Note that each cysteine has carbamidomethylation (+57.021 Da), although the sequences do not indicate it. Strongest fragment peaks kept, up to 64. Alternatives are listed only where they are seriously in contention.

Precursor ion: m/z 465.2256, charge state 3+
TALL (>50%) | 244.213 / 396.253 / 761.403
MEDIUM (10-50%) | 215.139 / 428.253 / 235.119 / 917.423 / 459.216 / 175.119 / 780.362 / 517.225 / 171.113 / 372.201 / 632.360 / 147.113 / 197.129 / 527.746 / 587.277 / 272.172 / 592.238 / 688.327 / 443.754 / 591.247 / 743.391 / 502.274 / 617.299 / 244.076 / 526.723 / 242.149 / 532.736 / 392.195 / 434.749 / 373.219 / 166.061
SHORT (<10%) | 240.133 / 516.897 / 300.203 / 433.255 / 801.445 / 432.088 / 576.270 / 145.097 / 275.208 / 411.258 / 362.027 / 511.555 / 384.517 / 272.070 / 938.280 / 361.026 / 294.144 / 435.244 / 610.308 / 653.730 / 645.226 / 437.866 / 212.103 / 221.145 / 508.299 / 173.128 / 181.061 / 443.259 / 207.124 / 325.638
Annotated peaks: 175.12 y1 +R; 502.27 y4 +NVN; 617.30 y5 +D; 780.36 y6 +Y; 917.42 y7 +H; 459.22 y7++; 527.75 y8++ +H; 576.27 y9++ +P; 384.52 y9+++; 215.14 a2
Potential peptides:
1) EIPHHYDNVNR (99%)
Modified residues: none
Formula: C60H88N20O19
Theoretical neutral mass: 1392.6535 Da
Error: +1.1 ppm
Matched intensity: 21%
Cleavages seen: 7 of 10
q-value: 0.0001
Source protein: Cation-transporting P-typeATPase, putative (EHI_065670, C4LZY3)
Protein's organism: Entamoeba histolytica
Order not shown by the fragments: E1-I2, N8-N10

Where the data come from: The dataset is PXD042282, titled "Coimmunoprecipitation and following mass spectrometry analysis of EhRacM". The biological source of the sample is Entamoeba histolytica HM-1:IMSS. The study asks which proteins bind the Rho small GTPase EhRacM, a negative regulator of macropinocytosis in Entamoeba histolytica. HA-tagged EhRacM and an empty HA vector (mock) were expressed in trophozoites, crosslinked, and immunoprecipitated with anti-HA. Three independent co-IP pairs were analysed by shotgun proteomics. The sample: strain: HM-1:IMSS; material: trophozoites; genotype: empty vector (pEhEx-HA mock); treatment: DSP crosslinking; medium: BIS medium; extract: anti-HA co-immunoprecipitation eluate. Peptides were generated by digestion with trypsin. The instrument was Orbitrap Fusion Lumos.